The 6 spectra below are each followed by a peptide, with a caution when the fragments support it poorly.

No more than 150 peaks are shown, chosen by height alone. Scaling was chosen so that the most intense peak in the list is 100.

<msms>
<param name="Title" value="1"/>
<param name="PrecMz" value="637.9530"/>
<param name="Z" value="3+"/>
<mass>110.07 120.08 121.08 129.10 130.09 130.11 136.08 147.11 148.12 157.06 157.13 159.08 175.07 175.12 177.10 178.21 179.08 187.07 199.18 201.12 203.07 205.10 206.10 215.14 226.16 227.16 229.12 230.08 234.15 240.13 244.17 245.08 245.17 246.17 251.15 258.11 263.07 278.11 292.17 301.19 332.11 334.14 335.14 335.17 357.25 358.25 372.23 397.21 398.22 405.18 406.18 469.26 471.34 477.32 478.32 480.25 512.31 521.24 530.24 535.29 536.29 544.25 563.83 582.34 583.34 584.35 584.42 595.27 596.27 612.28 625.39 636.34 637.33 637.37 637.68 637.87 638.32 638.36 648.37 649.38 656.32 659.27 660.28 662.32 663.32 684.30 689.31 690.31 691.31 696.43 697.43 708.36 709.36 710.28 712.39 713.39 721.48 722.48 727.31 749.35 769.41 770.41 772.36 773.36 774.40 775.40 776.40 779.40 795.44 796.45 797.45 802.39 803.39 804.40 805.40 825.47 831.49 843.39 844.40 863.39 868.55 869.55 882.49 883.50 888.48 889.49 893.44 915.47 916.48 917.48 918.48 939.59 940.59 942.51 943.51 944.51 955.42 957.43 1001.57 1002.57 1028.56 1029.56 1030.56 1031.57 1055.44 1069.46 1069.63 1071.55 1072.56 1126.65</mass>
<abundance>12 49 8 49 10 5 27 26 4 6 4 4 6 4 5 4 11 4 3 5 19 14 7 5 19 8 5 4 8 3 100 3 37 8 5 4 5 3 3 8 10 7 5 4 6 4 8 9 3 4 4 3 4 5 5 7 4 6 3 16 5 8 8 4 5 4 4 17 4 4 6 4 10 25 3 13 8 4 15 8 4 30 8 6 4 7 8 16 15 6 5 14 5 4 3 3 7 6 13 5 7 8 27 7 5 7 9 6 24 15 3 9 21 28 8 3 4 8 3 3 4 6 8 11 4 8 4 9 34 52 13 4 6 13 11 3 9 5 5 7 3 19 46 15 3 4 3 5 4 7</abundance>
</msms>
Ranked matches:
- (+42.01)-YKN(+0.98)YDLDNALDM(+15.99)YSK: 98%
Theoretical neutral mass: 1910.8244 Da; Mass error: +6.7 ppm; Measured neutral mass: 1910.837 Da; Residues the ladder does not order: Y1-D7
Marked peaks: y1-H2O+ 129.10, y5+ 659.27, Y immonium 136.08, y6+ 772.36, y1+ 147.11, y5-CH4SO+ 595.27, y6-CH4SO+ 708.36, y1-NH3+ 130.09, y3+ 397.21, y5+ 13C 660.28, y2+ 234.15, y7+ 843.39, y4+ 544.25, y6+ 13C 773.36, y4-CH4SO+ 480.25, y7-CH4SO+ 779.40, y8+ 957.43, y1-H2O+ 13C 130.11, y6-CH4SO+ 13C 709.36, y8-CH4SO+ 893.44, y1+ 13C 148.12, b2-NH3++ 159.08, y5-CH4SO+ 13C 596.27, y7+ 13C 844.40, y3+ 13C 398.22, y9-NH3+ 1055.44

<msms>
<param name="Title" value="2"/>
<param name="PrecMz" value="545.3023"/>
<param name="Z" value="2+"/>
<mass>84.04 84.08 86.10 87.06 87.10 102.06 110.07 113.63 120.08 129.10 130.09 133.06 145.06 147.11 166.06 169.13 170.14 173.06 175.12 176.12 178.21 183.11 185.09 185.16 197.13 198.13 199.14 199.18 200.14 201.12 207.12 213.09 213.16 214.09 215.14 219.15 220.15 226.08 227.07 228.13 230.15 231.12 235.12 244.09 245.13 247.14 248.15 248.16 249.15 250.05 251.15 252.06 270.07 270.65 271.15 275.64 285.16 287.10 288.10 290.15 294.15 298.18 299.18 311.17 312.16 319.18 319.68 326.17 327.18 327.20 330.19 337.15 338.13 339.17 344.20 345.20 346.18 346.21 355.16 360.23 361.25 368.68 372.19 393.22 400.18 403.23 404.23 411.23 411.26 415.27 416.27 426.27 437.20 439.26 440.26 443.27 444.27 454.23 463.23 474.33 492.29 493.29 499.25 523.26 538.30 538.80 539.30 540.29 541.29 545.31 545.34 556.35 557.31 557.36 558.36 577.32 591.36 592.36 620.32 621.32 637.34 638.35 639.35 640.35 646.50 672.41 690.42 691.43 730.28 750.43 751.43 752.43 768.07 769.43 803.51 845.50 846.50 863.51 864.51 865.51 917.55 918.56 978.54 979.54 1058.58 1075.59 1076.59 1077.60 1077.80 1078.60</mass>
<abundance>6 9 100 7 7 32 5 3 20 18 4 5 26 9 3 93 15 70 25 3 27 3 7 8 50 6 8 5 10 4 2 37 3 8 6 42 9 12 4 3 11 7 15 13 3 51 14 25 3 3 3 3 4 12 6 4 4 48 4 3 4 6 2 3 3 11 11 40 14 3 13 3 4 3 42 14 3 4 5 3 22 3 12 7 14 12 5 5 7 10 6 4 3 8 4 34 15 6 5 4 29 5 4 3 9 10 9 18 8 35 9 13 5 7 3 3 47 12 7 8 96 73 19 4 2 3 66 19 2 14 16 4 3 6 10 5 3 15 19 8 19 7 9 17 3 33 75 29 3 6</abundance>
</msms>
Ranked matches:
- (+42.01)-EN(+0.98)IVVMLTK: 85%
- something else: 15%
Theoretical neutral mass: 1088.5787 Da; Mass error: +10.4 ppm; Measured neutral mass: 1088.590 Da; Residues the ladder does not order: E1-N2
Marked peaks: L/I immonium 86.10, y6+ 690.42, y5+ 591.36, internal VML 344.20, internal IVVM 443.27, E immonium 102.06, y4+ 492.29, y2+ 248.16, y3+ 361.25, y6+ 13C 691.43, y1-H2O+ 129.10, internal IVVM 13C 444.27, internal VML 13C 345.20, internal VVM 330.19, y5+ 13C 592.36, y2-H2O+ 230.15, y7+ 803.51, K-NH3 immonium 84.08, y1+ 147.11, L/I immonium 13C 87.10, E-H2O immonium 84.04, y4+ 13C 493.29, y1-NH3+ 130.09, y6-H2O+ 672.41, internal MLT 346.18

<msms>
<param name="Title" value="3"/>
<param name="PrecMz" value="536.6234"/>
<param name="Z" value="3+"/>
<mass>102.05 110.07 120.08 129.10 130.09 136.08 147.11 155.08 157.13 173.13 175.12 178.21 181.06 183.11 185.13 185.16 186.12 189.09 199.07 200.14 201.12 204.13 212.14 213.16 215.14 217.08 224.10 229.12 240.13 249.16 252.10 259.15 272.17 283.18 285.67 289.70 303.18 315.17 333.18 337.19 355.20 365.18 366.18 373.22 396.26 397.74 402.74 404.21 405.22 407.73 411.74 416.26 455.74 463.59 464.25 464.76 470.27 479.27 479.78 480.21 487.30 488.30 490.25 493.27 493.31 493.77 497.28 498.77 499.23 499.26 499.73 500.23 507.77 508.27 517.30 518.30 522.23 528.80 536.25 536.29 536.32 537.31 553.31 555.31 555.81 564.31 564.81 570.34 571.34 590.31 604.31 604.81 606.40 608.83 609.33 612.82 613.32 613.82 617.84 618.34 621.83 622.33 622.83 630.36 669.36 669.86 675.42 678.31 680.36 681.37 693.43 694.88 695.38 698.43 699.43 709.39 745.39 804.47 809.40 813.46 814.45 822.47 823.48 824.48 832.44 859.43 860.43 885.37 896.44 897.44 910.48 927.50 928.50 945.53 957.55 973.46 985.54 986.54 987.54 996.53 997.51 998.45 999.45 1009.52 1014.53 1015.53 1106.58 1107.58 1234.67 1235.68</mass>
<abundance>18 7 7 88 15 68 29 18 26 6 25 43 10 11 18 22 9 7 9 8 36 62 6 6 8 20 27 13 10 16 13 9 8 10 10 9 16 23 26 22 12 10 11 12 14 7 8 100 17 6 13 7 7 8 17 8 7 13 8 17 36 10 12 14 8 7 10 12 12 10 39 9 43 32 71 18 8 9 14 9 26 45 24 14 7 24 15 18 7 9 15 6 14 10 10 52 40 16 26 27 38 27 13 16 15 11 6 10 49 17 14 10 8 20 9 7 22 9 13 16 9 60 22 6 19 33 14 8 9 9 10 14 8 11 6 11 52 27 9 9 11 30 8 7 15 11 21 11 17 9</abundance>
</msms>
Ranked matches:
- (+42.01)-IAM(+15.99)KPLSEYLAEGK: 90%
Theoretical neutral mass: 1606.8276 Da; Mass error: +12.9 ppm; Measured neutral mass: 1606.848 Da; Residues the ladder does not order: I1-M3
Marked peaks: y4+ 404.21, y1-H2O+ 129.10, y5+ 517.30, Y immonium 136.08, y2+ 204.13, y6+ 680.36, y1+ 147.11, y11++ 13C 618.34, y11++ 617.84, y3+ 333.18, y3-H2O+ 315.17, y10+ 1106.58, E immonium 102.05, y5+ 13C 518.30, y6+ 13C 681.37, y11+ 1234.67, y4+ 13C 405.22, y1-NH3+ 130.09, y7+ 809.40, y10+ 13C 1107.58, b8-H2O+ 910.48, y11-H2O++ 608.83, y11-H2O++ 13C 609.33, y8+ 896.44, y2-H2O+ 186.12, y11+ 13C 1235.68, y8+ 13C 897.44, y5++ 259.15, b8-H2O++ 455.74, y9+ 1009.52

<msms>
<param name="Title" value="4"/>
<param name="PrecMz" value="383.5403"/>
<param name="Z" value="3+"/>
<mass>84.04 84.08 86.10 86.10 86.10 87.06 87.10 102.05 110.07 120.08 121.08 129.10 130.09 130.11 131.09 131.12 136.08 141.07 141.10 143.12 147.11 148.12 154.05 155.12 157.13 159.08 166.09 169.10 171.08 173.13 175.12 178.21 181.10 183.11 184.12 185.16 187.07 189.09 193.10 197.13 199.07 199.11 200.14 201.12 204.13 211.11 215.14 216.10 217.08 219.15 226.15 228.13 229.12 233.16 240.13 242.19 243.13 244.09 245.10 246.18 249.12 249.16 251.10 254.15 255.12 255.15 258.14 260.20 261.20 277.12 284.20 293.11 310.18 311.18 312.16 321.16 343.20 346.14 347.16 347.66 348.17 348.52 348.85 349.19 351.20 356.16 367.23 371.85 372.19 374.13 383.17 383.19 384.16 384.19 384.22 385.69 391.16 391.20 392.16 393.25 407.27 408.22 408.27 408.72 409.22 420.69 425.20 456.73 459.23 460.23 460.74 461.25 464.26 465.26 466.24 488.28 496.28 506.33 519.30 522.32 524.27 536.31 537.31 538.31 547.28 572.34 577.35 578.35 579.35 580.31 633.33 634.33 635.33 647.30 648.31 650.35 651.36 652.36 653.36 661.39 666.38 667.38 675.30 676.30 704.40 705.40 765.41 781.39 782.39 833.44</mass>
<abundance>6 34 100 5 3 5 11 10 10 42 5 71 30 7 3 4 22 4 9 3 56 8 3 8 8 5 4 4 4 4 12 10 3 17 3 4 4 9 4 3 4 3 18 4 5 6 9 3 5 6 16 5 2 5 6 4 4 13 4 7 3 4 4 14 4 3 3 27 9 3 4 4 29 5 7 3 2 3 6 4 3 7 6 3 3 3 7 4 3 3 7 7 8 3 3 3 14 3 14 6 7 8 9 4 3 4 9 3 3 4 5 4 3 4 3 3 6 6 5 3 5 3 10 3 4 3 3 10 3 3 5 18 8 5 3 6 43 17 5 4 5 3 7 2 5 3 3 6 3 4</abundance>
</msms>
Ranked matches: unidentified
Measured neutral mass: 1147.599 Da

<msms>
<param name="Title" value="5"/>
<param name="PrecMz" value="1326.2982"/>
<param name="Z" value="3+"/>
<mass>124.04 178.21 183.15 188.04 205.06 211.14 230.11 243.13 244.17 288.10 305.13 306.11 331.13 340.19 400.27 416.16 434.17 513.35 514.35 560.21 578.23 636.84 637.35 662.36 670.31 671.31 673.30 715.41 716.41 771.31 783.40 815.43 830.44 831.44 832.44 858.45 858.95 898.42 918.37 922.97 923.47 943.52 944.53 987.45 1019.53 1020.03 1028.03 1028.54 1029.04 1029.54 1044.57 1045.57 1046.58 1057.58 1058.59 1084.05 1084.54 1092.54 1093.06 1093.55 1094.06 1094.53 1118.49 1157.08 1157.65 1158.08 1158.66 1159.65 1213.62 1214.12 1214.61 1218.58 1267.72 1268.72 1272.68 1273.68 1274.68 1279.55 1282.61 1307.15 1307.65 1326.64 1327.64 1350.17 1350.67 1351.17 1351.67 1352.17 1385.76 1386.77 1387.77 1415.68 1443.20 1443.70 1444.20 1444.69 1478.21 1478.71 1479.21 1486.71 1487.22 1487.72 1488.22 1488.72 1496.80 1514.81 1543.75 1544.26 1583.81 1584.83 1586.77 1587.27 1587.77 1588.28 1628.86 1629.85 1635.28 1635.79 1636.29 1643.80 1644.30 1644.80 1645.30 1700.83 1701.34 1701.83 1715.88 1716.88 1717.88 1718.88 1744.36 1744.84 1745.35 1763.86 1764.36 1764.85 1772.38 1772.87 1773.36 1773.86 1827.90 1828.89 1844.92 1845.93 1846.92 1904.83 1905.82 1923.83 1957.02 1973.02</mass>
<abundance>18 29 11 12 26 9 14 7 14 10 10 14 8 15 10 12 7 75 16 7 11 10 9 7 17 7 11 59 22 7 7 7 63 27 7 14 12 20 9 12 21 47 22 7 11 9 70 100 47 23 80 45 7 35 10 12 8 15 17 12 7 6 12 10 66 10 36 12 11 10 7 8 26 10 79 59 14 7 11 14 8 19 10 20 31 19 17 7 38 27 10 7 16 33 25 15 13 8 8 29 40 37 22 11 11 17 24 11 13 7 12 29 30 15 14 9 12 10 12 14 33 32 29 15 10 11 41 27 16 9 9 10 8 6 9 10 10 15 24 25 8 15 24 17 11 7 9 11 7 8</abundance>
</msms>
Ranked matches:
- GM(+15.99)TQGSLNSLSGESGELEEPIESNEIDLTIDSDLRPK: 99%
Theoretical neutral mass: 3975.8743 Da; Mass error: -0.4 ppm; Measured neutral mass: 3975.873 Da; Residues the ladder does not order: G1-M2, G5-S6, S9-L10, G12-E13, S14-E16, P20-I21, S32-D33, P36-K37
Marked peaks: y18++ 13C 1028.54, y9+ 1044.57, y11+ 1272.68, y4+ 513.35, y18++ 1028.03, y10+ 1157.65, y7+ 830.44, y6+ 715.41, y11+ 13C 1273.68, y8+ 943.52, y18++ 13C2 1029.04, y9+ 13C 1045.57, y15+ 1715.88, y27++ 13C 1487.22, y12+ 1385.76, y27++ 13C2 1487.72, y10+ 13C 1158.66, y26++ 13C 1443.70, y30++ 13C 1644.30, y30++ 13C2 1644.80, y24++ 13C 1350.67, y29++ 13C2 1587.77, y29++ 13C 1587.27, y30++ 13C3 1645.30, y27++ 1486.71, y12+ 13C 1386.77, y15+ 13C 1716.88, y7+ 13C 831.44, b2+ 205.06, y33++ 13C3 1773.86, y26++ 13C2 1444.20, y33++ 13C2 1773.36, y16+ 1844.92, y18++ 13C3 1029.54, y6+ 13C 716.41, y8+ 13C 944.53, y27++ 13C3 1488.22, y16++ 13C 923.47, y24++ 1350.17, y24++ 13C2 1351.17, y13+ 1514.81, y24++ 13C3 1351.67, y16+ 13C 1845.93, internal PIESNE 670.31, y4+ 13C 514.35, y15+ 13C2 1717.88, y26++ 1443.20, y33++ 13C 1772.87, y26++ 13C3 1444.69, y29++ 13C3 1588.28, y16-NH3+ 13C 1828.89, internal EPI 340.19, y30++ 1643.80, y14+ 1628.86, y2+ 244.17, y15++ 858.45, y11+ 13C2 1274.68, b3+ 306.11, internal TQ 230.11, y27-NH3++ 1478.21, y29++ 1586.77, y10+ 13C2 1159.65, b4-H2O+ 416.16, y30-NH3++ 1635.28, y16++ 922.97, y15++ 13C 858.95, y30-NH3++ 13C2 1636.29, y19-NH3++ 1084.05, internal PI-CO 183.15, b7-H2O+ 673.30, y16+ 13C2 1846.92, y21++ 1213.62, b6+ 578.23, y18-NH3++ 1019.53, y13-H2O+ 1496.80, y30-NH3++ 13C 1635.79, y20++ 1157.08, y12+ 13C2 1387.77, y33++ 1772.38, y11++ 636.84, y3+ 400.27, b3-H2O+ 288.10, y21++ 13C 1214.12, y18-NH3++ 13C 1020.03, y15+ 13C3 1718.88, b19-H2O+ 13C 1905.82, y14+ 13C 1629.85, internal PI 211.14, y11++ 13C 637.35, internal ESN 331.13, y27-NH3++ 13C 1478.71, y19-NH3++ 13C 1084.54, y16-NH3+ 1827.90, y27-NH3++ 13C2 1479.21, internal EL 243.13, b4+ 434.17, b19-H2O+ 1904.83, y21++ 13C2 1214.61, y7+ 13C2 832.44, b10-H2O+ 987.45, b6-H2O+ 560.21, internal PIESNE 13C 671.31, y9+ 13C2 1046.58

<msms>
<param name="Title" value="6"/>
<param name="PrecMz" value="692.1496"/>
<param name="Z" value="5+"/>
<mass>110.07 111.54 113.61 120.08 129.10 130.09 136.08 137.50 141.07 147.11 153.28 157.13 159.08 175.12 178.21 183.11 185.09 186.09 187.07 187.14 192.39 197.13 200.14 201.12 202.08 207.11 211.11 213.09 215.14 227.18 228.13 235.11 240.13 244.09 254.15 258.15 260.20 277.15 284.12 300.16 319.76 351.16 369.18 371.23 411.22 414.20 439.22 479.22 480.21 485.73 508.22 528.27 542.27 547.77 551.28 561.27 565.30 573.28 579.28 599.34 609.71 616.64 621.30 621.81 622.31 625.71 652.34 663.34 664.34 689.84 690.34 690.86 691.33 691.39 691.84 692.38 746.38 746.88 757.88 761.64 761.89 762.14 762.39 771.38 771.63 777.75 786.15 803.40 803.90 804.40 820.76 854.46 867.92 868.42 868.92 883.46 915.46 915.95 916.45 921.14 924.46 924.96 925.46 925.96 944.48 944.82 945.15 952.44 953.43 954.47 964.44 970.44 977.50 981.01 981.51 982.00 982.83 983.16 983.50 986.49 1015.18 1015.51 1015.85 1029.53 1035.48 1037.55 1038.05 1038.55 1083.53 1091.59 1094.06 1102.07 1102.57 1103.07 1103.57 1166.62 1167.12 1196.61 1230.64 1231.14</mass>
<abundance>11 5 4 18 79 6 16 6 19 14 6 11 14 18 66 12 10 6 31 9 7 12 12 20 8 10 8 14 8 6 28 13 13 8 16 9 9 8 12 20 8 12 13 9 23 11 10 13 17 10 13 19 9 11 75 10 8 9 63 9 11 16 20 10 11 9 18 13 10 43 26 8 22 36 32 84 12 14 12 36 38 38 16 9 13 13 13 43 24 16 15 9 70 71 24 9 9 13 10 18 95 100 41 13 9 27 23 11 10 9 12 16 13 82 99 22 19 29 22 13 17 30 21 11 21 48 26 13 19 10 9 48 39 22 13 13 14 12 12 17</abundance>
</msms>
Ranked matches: none found
Measured neutral mass: 3455.712 Da

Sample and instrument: The sample under study is from Borreliella burgdorferi. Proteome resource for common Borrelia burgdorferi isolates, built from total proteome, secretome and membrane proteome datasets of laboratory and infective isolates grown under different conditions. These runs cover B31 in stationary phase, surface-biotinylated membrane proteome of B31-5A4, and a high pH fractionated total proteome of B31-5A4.